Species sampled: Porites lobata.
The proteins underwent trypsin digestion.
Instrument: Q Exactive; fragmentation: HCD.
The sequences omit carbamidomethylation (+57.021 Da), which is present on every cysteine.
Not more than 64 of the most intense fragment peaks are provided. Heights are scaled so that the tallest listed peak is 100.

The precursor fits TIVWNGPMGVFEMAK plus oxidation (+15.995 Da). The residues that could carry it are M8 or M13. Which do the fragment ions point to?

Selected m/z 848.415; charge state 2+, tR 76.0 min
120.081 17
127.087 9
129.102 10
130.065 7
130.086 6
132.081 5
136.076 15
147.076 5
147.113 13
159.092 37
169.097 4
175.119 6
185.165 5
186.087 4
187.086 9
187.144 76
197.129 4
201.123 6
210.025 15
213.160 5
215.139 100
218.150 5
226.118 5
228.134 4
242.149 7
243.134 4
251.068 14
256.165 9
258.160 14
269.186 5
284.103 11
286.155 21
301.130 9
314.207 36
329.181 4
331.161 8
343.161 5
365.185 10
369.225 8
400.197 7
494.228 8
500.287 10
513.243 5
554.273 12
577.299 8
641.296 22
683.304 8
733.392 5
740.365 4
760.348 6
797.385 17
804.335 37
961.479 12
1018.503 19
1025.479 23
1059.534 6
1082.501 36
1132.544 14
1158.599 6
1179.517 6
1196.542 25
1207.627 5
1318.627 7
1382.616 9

The site is M13, that is, TIVWNGPMGVFEM[Oxidation]AK. With the modification on M13 there is a fit to y3 at 365.185, y5 at 641.296 and y7 at 797.385; with it on M8 there is not.

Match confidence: firm
Fragment matches: 147.113 -> y1, 218.150 -> y2, 365.185 -> y3, 494.228 -> y4, 641.296 -> y5, 740.365 -> y6, 797.385 -> y7, 1025.479 -> y9, 513.243 -> y9++, 1082.501 -> y10, 1196.542 -> y11, 1382.616 -> y12, 215.139 -> b2, 314.207 -> b3, 500.287 -> b4, 129.102 -> y1-H2O, 130.086 -> y1-NH3, 201.123 -> y2-NH3, 577.299 -> y5-CH4SO, 733.392 -> y7-CH4SO, 961.479 -> y9-CH4SO, 1018.503 -> y10-CH4SO, 1132.544 -> y11-CH4SO, 1179.517 -> y11-NH3, 1318.627 -> y12-CH4SO, 683.304 -> y12-NH3++, 197.129 -> b2-H2O, 187.144 -> a2, 185.165 -> int IV-CO, 213.160 -> int IV, 258.160 -> int VW-CO, 286.155 -> int VW, 301.130 -> int WN, 400.197 -> int VWN, 120.081 -> imm(F), 159.092 -> imm(W)